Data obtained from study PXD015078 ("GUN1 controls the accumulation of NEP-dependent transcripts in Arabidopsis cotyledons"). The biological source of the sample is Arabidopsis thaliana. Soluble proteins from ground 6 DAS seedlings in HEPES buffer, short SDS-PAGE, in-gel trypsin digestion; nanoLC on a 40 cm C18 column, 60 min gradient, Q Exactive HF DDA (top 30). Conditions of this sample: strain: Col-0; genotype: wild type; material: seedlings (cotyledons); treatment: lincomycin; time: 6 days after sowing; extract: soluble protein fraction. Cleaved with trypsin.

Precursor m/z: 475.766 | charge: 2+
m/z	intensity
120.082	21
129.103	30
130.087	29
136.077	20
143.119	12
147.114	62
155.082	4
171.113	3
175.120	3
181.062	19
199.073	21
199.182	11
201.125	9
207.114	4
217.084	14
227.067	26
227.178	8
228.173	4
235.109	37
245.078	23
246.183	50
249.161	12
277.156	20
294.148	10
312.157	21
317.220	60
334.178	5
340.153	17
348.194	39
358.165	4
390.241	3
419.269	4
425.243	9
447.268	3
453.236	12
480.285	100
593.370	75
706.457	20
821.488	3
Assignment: EDILYAVK
Assignment confidence: very strong, 99%
Other possibilities: nothing close
Molecular formula: C44H71N9O14
Explained intensity: 85%
Bonds covered: 7 of 7
Precursor neutral mass: 949.517 Da
Peak assignments: 147.114 [y1], 246.183 [y2], 317.220 [y3], 480.285 [y4], 593.370 [y5], 706.457 [y6], 821.488 [y7], 245.078 [b2], 358.165 [b3], 129.103 [y1-18], 130.087 [y1-17], 228.173 [y2-18], 227.067 [b2-18], 340.153 [b3-18], 453.236 [b4-18], 217.084 [a2], 143.119 [int. AV-28], 171.113 [int. AV], 199.182 [int. IL-28], 207.114 [int. YA-28], 227.178 [int. IL], 235.109 [int. YA], 249.161 [int. LY-28], 277.156 [int. LY], 334.178 [int. YAV], 348.194 [int. LYA], 390.241 [int. ILY], 136.077 [imm(Y)]